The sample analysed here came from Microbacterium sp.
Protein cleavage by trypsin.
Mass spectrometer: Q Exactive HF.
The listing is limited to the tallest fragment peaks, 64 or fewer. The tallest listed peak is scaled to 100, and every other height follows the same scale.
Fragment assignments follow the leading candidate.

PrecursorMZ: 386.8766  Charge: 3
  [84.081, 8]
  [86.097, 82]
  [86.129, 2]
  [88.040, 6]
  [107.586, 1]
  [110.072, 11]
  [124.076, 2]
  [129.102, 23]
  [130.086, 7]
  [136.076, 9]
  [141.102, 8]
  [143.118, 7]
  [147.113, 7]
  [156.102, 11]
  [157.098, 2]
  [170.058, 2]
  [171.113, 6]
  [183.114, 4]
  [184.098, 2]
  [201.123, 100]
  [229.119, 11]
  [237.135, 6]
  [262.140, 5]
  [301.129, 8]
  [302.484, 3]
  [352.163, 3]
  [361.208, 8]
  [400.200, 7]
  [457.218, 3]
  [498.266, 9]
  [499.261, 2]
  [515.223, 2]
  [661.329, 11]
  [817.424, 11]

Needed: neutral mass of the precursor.
With 1.00728 as the proton mass, (m/z − 1.00728) × 3 = 1157.608 Da.

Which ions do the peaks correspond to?
* 147.113 = y1 +K
* 262.140 = y2 +D
* 361.208 = y3 +V
* 498.266 = y4 +H
* 661.329 = y5 +Y
* 817.424 = y7 +GV
* 229.119 = b2 +DI
* 129.102 = y1-H2O
* 130.086 = y1-NH3
* 88.040 = a1
* 201.123 = a2
* 143.118 = internal LG-CO
* 157.098 = internal GV
* 171.113 = internal LG
* 237.135 = internal HV
* 301.129 = internal YH
* 352.163 = internal HVD
* 400.200 = internal VYH
* 457.218 = internal GVYH
* 515.223 = internal YHVD
* 84.081 = Imm-K-NH3
* 86.097 = Imm-L/I
* 110.072 = Imm-H
* 136.076 = Imm-Y

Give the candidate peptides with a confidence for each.
DILGVYHVDK
Probability: 99%

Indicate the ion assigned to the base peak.
The annotation at m/z 201.123 is a2, which stands for the first 2 residues (DI), charge 1+, minus CO.

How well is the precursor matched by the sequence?
Theoretical m/z 386.8766; mass error -0.1 ppm.

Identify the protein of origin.
UPF0182 protein F6W70_05645 (F6W70_05645, A0AAD3ZZE3, Microbacterium maritypicum), residues 689 to 698; the same sequence is also encoded elsewhere (other genes: 2).